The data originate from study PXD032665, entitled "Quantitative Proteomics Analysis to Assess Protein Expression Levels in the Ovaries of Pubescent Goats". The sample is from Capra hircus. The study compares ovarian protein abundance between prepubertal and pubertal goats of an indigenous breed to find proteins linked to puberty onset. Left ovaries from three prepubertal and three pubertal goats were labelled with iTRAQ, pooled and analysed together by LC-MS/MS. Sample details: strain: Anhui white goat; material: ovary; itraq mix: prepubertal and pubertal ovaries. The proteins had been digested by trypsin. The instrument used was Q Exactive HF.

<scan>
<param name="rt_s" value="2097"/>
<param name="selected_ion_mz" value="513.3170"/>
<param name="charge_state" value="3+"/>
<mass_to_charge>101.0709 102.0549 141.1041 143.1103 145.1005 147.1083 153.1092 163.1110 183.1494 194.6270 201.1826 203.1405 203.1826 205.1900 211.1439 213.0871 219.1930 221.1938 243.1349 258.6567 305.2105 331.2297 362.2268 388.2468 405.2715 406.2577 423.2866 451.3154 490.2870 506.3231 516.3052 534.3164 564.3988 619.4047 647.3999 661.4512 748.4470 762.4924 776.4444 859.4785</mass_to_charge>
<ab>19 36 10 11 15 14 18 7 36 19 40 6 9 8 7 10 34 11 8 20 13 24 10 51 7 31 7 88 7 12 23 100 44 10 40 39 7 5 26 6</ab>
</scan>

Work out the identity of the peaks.
451.3154,y1 +K[iTRAQ8plex]
564.3988,y2 +L
661.4512,y3 +P
331.2297,y3 2+
762.4924,y4 +T
406.2577,b1 +[iTRAQ8plex]-T
534.3164,b2 +Q
647.3999,b3 +L
776.4444,b4 +E
516.3052,b2-H2O
859.4785,b5-H2O
506.3231,a2
619.4047,a3
748.4470,a4
183.1494,internal-PL-CO
211.1439,internal-PL
243.1349,internal-LE
101.0709,Q immonium
102.0549,E immonium
305.2105,intact tag

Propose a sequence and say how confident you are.
* [iTRAQ8plex]-TQLETPLK[iTRAQ8plex]	99%